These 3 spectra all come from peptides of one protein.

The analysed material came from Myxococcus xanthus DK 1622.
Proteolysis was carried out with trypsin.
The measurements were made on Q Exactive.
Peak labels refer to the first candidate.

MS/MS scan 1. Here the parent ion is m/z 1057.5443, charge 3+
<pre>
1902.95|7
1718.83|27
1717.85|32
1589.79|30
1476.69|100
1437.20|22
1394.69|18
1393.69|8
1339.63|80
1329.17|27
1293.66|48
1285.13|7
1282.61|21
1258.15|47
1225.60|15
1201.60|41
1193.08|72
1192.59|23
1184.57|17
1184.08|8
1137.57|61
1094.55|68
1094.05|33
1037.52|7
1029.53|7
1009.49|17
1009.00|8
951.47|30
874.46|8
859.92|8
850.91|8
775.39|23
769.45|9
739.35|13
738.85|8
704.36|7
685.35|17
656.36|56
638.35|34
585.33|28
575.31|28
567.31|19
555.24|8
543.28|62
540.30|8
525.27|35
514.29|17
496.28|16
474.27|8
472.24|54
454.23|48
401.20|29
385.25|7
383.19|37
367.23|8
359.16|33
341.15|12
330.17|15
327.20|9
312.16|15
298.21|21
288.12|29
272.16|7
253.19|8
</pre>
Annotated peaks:
272.16  AIS internal
288.12  SEA internal
298.21  b3
312.16  ISE-H2O internal
330.17  ISE internal
359.16  SEAA internal
367.23  b4-H2O
385.25  b4
401.20  AISE internal
474.27  y4
496.28  b5-H2O
514.29  b5
567.31  b6-H2O
575.31  y5
585.33  b6
638.35  b7-H2O
656.36  b7
704.36  y6
738.85  y14²⁺
739.35  y14²⁺ iso1
769.45  b8
775.39  y7
850.91  y16-NH3²⁺
874.46  y8
951.47  y18²⁺
1009.00  y19²⁺
1009.49  y19²⁺ iso1
1037.52  y9
1094.05  y21²⁺
1094.55  y10
1137.57  y22²⁺
1192.59  y23-H2O²⁺
1193.08  y23-NH3²⁺
1201.60  y23²⁺
1225.60  y11
1258.15  y24²⁺
1282.61  y12
1285.13  y25-NH3²⁺
1293.66  y25²⁺
1329.17  y26²⁺
1339.63  y13
1393.69  y27²⁺
1437.20  y28²⁺
1476.69  y14
1589.79  y15
1717.85  y16
Hits:
#1 LAISEAAIQSGLDAIQIHGGMGYVAETGIER, confident, 99%

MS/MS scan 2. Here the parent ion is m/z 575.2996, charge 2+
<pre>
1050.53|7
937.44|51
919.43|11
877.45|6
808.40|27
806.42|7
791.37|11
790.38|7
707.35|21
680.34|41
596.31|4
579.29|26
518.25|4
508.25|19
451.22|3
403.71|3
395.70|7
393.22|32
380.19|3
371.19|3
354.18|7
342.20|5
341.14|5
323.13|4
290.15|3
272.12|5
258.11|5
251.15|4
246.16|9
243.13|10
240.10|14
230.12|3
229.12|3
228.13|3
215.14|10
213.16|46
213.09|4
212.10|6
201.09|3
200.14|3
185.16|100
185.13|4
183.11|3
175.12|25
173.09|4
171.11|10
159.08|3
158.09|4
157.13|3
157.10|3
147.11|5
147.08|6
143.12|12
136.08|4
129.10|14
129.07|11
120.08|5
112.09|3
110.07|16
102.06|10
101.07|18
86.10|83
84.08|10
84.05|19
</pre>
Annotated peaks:
84.05  imm(E-H2O)
86.10  imm(L/I)
101.07  imm(Q)
102.06  imm(E)
112.09  imm(R-NH3)
120.08  imm(F)
158.09  y1-NH3
173.09  TA internal
175.12  y1
185.16  a2
212.10  QT-H2O internal
213.16  b2
215.14  LE-CO internal
230.12  QT internal
240.10  EQ-H2O internal
243.13  LE internal
246.16  y2
258.11  EQ internal
290.15  y5²⁺
342.20  b3
371.19  LEQ internal
393.22  y3
395.70  y7-H2O²⁺
508.25  y4
579.29  y5
680.34  y6
790.38  y7-H2O
791.37  y7-NH3
808.40  y7
919.43  y8-H2O
937.44  y8
1050.53  y9
Hits:
#1 VLEQTADFAR, confident, 99%

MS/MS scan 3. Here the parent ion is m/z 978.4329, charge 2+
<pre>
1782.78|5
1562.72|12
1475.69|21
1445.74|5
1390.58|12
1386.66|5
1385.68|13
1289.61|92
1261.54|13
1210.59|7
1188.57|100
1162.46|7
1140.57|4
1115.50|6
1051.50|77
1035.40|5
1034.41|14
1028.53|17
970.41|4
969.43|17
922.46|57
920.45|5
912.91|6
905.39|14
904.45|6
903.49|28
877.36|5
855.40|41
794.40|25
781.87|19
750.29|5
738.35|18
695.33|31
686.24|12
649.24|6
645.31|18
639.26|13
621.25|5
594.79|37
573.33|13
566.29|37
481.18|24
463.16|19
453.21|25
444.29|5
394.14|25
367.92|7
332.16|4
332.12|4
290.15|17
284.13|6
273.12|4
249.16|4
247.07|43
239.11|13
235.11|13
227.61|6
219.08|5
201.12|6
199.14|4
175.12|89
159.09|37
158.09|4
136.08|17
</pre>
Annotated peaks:
136.08  imm(Y)
158.09  y1-NH3
159.09  imm(W)
175.12  y1
219.08  a2
235.11  FS internal
239.11  TH internal
247.07  b2
273.12  y2-NH3
290.15  y2
394.14  b3
453.21  y3
463.16  b4-H2O
481.18  b4
566.29  y4
594.79  y9²⁺
645.31  y10²⁺
649.24  b5-H2O
695.33  y5
738.35  y11²⁺
750.29  b6-H2O
781.87  y12²⁺
794.40  y6
855.40  y13²⁺
904.45  y7-H2O
912.91  y14²⁺
922.46  y7
969.43  precursor-H2O²⁺
1034.41  b8
1051.50  y8
1162.46  b9
1188.57  y9
1261.54  b10
1289.61  y10
1390.58  b11
1475.69  y11
1562.72  y12
Hits:
#1 MDFSWTHEQVELYDR, confident, 99%

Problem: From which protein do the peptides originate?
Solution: Acyl-CoA dehydrogenase (MXAN_4304, Q1D4E4).

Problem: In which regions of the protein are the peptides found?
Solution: MDFSWTHEQVELYDR (1-15), VLEQTADFAR (257-266), LAISEAAIQSGLDAIQIHGGMGYVAETGIER (321-351).

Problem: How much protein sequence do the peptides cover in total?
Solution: covered=56; length=379 residues; coverage=15%